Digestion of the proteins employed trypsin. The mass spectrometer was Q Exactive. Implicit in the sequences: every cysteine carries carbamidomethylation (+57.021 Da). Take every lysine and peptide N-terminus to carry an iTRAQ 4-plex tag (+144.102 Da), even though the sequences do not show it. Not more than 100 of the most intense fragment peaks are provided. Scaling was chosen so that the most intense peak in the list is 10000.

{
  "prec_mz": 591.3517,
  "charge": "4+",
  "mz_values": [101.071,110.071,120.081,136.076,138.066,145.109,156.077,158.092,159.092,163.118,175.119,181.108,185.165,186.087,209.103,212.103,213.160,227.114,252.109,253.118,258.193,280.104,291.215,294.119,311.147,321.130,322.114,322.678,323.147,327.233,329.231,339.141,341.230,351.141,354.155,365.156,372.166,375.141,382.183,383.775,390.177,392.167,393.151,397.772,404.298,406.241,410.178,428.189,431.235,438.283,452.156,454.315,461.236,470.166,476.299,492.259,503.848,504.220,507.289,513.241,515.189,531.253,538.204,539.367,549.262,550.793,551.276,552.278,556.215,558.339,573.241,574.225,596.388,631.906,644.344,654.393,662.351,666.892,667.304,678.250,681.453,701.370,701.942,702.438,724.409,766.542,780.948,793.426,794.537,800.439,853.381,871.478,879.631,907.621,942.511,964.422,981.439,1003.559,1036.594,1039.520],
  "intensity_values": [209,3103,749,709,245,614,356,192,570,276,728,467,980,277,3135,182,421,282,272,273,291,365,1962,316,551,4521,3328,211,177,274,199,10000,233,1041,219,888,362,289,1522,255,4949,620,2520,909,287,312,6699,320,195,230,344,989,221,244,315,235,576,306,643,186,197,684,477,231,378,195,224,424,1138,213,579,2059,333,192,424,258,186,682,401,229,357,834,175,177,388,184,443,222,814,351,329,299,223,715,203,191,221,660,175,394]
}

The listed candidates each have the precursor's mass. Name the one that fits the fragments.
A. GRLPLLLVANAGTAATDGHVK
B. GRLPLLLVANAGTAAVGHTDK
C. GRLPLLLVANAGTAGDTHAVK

Result: B, GRLPLLLVANAGTAAVGHTDK.

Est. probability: 0.99
Peak labels:
110.071 immonium H
145.109 tag ion
291.215 y1
322.678 y4++
341.230 b5++
397.772 b6++
406.241 y2
454.315 b7++
503.848 b8++
507.289 y3
539.367 b9++
550.793 y10++
596.388 b10++
631.906 b11++
644.344 y4
681.453 b5
701.370 y5
701.942 b13-H2O++
702.438 b13-H2O++ isotope
766.542 a6
794.537 b6
800.439 y6
871.478 y7
879.631 a7
907.621 b7
942.511 y8
1036.594 b20++